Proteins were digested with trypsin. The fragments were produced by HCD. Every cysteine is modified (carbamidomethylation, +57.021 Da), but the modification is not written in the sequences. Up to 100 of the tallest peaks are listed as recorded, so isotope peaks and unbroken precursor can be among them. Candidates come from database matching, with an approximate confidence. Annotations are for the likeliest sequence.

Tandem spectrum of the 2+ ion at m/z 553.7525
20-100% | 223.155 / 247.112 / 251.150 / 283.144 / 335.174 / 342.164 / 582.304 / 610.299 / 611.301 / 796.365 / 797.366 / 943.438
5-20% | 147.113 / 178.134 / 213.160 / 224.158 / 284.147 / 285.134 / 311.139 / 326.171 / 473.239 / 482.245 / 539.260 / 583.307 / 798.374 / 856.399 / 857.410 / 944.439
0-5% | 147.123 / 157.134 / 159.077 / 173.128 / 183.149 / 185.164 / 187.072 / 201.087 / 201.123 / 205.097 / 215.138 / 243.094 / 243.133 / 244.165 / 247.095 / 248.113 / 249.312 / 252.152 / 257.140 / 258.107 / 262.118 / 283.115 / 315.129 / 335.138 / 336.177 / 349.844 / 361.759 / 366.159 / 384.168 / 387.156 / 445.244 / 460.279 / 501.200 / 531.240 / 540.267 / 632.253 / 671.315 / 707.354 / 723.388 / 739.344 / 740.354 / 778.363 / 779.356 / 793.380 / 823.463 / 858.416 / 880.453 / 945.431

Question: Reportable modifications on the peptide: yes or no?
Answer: None to report.

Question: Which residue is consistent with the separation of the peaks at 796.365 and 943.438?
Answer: gap=147.073; residue=phenylalanine (F); residue mass=147.068

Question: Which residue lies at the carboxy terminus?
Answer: Lysine, i.e. K.

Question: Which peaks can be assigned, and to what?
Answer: 147.11 (y1) | 335.17 (y3) | 482.25 (y4) | 539.26 (y5) | 610.30 (y6) | 739.34 (y7) | 796.37 (y8) | 943.44 (y9) | 311.14 (b2) | 283.14 (a2) | 159.08 (int. GE-CO) | 187.07 (int. GE) | 201.09 (int. EA) | 205.10 (int. FG) | 258.11 (int. GEA) | 262.12 (int. GFG) | 315.13 (int. GEAG) | 284.15 (a2 isotope) | 336.18 (y3 isotope) | 540.27 (y5 isotope) | 611.30 (y6 isotope) | 740.35 (y7 isotope) | 797.37 (y8 isotope) | 798.37 (y8 2nd isotope) | 944.44 (y9 isotope)

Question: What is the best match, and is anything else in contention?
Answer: YFGEAGFGMK
Reliability: 0.99
Other contenders: none close

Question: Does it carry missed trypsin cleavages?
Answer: No.

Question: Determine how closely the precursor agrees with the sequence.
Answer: Error +0.2 ppm vs. calculated m/z 553.7524.

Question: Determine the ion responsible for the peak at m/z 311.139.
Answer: m/z: 311.139 | Ion: b2 | Description: the first 2 residues (YF), charge 1+